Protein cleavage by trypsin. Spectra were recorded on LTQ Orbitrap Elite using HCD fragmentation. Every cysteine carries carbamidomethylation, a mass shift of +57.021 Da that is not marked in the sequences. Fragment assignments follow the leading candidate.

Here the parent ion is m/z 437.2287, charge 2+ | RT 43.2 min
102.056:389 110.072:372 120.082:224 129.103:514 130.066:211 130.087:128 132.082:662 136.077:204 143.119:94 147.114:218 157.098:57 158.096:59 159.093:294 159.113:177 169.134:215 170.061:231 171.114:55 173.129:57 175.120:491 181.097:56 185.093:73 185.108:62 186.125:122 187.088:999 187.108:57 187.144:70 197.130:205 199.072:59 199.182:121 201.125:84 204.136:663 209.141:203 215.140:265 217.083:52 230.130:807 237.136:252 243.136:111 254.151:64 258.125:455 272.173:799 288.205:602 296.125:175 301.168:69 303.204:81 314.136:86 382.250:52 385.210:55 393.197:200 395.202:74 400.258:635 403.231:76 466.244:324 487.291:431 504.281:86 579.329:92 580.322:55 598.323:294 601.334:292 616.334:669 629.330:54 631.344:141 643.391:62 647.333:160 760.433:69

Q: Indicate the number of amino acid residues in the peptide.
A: 8 amino acid residues.

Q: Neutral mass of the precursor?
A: The calculation (m/z − 1.00728) × 2 returns 872.443 Da.

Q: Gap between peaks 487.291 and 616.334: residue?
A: The observed gap, 129.043, agrees with the residue mass of glutamate (E), 129.043.

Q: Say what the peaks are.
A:
y1 +K	147.11
y2 +G	204.14
y3 +V	303.20
y4 +P	400.26
y5 +S	487.29
y6 +E	616.33
b2 +AW	258.13
y1-H2O	129.10
y1-NH3	130.09
y2-H2O	186.13
y2-NH3	187.11
y4-H2O	382.25
y6-H2O	598.32
y7-NH3++	393.20
a2	230.13
internal-PVG	254.15
internal-ESP-H2O	296.13
internal-ESP	314.14
immonium E	102.06
immonium W	159.09

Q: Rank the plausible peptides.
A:
1. AWESPVGK, probability 99%

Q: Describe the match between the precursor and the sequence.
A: Error in ppm: +4.2 (calculated m/z 437.2269).

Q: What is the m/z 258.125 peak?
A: m/z 258.125 is identified as b2, representing the first 2 residues (AW), charge 1+.

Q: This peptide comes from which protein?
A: Mitochondrial import inner membrane translocase subunit TIM44 (TIM44, Q5A7M2), residues 113 to 120.